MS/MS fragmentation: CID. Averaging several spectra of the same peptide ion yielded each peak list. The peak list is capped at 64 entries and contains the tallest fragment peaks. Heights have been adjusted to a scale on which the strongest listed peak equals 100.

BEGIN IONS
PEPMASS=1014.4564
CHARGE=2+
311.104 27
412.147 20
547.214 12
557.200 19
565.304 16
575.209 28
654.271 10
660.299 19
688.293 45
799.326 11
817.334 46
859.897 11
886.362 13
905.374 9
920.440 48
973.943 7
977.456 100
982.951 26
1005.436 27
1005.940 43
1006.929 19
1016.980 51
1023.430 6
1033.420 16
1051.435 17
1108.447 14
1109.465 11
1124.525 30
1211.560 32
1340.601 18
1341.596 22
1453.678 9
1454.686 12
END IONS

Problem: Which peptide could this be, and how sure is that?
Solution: YM[Oxidation]TYLESFGPEENYLR, secure

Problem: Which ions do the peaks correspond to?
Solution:
- 311.104: b2
- 412.147: b3
- 547.214: a4
- 557.200: b4-H2O
- 565.304: y4
- 575.209: b4
- 660.299: a5
- 688.293: b5
- 799.326: b6-H2O
- 817.334: b6
- 886.362: b7-H2O
- 920.440: y7
- 977.456: y8
- 1005.436: precursor-H2O²⁺
- 1005.940: precursor-NH3²⁺
- 1023.430: a8
- 1033.420: b8-H2O
- 1051.435: b8
- 1108.447: b9
- 1109.465: b9 M+1
- 1124.525: y9
- 1211.560: y10
- 1340.601: y11
- 1341.596: y11 M+1
- 1453.678: y12
- 1454.686: y12 M+1

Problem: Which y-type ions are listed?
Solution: y4, y7, y8, y9, y10, y11 and y12.

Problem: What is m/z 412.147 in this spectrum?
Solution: Assignment for m/z 412.147: b3, i.e. the first 3 residues (YMT), charge 1+.